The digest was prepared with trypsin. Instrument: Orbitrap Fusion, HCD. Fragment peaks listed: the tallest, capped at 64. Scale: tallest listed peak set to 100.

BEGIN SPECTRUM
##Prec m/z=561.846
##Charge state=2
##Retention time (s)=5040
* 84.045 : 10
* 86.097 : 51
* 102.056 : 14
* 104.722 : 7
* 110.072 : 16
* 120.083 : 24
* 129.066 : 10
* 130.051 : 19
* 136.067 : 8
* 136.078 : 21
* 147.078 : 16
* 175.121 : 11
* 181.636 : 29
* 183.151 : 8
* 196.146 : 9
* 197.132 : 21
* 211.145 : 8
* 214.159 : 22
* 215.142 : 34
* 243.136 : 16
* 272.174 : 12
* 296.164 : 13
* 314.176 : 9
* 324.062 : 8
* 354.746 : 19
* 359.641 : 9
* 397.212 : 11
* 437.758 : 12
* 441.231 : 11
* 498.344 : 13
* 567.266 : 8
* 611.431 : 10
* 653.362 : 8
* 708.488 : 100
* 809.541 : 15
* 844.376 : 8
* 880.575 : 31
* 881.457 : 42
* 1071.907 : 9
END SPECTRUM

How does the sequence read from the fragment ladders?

The precursor appears at m/z 561.846 with charge 2+; its neutral mass is 1121.677 Da.

Series: y; read from: C-terminus; start: water plus a proton (19.018):
y1 175.121: +156.103 = R
y2 272.174: +97.053 = P
y4 498.344: +226.170 = a gap consistent with L/I + L/I
y5 611.431: +113.087 = L/I
y6 708.488: +97.057 = P
y7 809.541: +101.053 = T
y8 880.575: +71.034 = A
From the final y ion to the full peptide (MH+): 242.11 = a gap consistent with E + L/I, or N + Q

Starting from a proton (1.007), the b series reads from the N-terminus:
b2 243.136: +242.129 = a gap consistent with E + L/I, or K + N
b3 314.176: +71.040 = A

Partial sequence: (242.129 Da)ATPL(226.170 Da)PR. Leu and Ile weigh the same, so both are written L.

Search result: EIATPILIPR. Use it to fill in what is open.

Gap 242.129 -> EI (242.127)
Gap 226.170 -> LI (226.168)
Peptide mass: 1121.681 Da (calculated).

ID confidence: secure, 99%
Matched peaks: y6 = 708.488; imm. L/I = 86.097; a2 = 215.142; y8 = 880.575; y6++ = 354.746; b2 = 243.136; y7 = 809.541; a1 = 102.056; b3-H2O = 296.164; y4 = 498.344; y2 = 272.174; y1 = 175.121; b4-H2O = 397.212; y5 = 611.431; imm. E-H2O = 84.045; b3 = 314.176; int. PI = 211.145; int. PI-CO = 183.151